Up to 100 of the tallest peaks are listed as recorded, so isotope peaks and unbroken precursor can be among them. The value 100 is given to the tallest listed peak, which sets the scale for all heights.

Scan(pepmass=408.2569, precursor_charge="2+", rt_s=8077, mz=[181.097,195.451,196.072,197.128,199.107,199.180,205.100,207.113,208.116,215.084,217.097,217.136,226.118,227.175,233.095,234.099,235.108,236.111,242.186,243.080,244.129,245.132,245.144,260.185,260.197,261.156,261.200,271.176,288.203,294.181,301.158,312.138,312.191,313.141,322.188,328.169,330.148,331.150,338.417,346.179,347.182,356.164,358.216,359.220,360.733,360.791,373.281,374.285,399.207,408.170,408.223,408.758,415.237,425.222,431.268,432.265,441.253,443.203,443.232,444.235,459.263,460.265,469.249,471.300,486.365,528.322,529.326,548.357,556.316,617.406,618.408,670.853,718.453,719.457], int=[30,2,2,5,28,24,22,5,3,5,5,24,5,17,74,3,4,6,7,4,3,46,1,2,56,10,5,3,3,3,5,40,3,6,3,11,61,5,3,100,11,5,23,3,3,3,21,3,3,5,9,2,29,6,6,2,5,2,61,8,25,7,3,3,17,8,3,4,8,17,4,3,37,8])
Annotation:
y2 +IK	260.197
y3 +I	373.281
y4 +L	486.365
y5 +M	617.406
y6 +T	718.453
b2 +PT	199.107
b3 +M	330.148
b4 +L	443.232
b5 +I	556.316
y2-H2O	242.186
b2-H2O	181.097
b3-H2O	312.138
b4-H2O	425.222
a4	415.237
a5	528.322
int. LI-CO	199.180
int. TM-CO	205.100
int. TM-H2O	215.084
int. ML-CO	217.136
int. LI	227.175
int. TM	233.095
int. ML	245.132
int. TML-H2O	328.169
int. TML	346.179
int. MLI	358.216
int. TMLI	459.263
int. MLII	471.300
int. TM 13C	234.099
y2 13C	261.200
b3-H2O 13C	313.141
b3 13C	331.150
int. TML 13C	347.182
int. MLI 13C	359.220
y3 13C	374.285
b4 13C	444.235
int. TMLI 13C	460.265
a5 13C	529.326
y5 13C	618.408
y6 13C	719.457
Likeliest peptide: PTMLIIK
Est. probability: 98%
Not ruled out: none found
PTMs: none | Elemental formula: C38H70N8O9S | Error: +0.7 ppm | Backbone bonds with an ion: 5 of 6 | Protein: Thioredoxin 2 (trx2, Q8KE49) | Location: 77-83 | Specificity: one end was not made by the enzyme | Stretches of unproven order: I6-K7

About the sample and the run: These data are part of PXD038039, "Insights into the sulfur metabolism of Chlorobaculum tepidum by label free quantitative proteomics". The analysed material came from Chlorobaculum tepidum TLS. The digestion used trypsin. The spectra were recorded with HCD fragmentation.